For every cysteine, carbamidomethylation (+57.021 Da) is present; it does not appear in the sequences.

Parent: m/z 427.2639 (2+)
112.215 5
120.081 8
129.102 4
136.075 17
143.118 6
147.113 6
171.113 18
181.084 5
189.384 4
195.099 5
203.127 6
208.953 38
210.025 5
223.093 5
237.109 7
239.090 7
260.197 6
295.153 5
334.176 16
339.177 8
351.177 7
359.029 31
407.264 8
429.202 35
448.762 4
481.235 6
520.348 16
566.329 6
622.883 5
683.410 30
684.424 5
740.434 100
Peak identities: 147.113 (y1); 260.197 (y2); 407.264 (y3); 520.348 (y4); 683.410 (y5); 740.434 (y6); 171.113 (b2); 334.176 (b3); 129.102 (y1-H2O); 143.118 (a2); 120.081 (Imm-F); 136.075 (Imm-Y)
Candidate peptides:
  LGYLFLK, 0.99
Modifications: none | Elemental formula: C44H68N8O9 | Calculated mass: 852.5109 Da | Error: +2.7 ppm | Matched intensity: 54% | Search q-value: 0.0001 | Source protein: Mesothelin (MSLN, Q13421) | Location: 372-378 | Organism: Homo sapiens | Neutral mass: 852.513 Da | Cleavage: one end was not made by the enzyme

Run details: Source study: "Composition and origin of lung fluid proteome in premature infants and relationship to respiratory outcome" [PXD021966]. The sample analysed here came from Homo sapiens. Digestion was done with trypsin. How were the spectra acquired? On Q Exactive, using HCD.